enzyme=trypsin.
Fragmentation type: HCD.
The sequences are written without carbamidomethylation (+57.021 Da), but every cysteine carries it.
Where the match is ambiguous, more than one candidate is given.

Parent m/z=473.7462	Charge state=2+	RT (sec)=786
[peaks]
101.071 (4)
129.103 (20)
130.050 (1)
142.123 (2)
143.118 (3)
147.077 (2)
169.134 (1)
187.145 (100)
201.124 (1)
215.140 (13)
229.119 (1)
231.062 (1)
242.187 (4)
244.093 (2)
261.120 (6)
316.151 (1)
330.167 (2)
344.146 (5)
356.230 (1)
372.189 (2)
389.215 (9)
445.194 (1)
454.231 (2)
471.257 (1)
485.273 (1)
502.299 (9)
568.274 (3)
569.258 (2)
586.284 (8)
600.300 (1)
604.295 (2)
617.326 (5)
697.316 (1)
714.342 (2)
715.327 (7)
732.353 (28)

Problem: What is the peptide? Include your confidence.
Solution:
- TIDDLKNQ (prob. 99%)

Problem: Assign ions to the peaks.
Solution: 101.071 Imm-Q, 130.050 y1-17, 147.077 y1, 187.145 a2, 201.124 internal-ID-28, 215.140 b2, 229.119 internal-ID, 231.062 internal-DD, 242.187 internal-LK, 244.093 y2-17, 261.120 y2, 330.167 b3, 344.146 internal-IDD, 356.230 internal-LKN, 372.189 y3-17, 389.215 y3, 445.194 b4, 471.257 internal-DLKN, 485.273 y4-17, 502.299 y4, 600.300 y5-17, 617.326 y5, 714.342 y6-18, 715.327 y6-17, 732.353 y6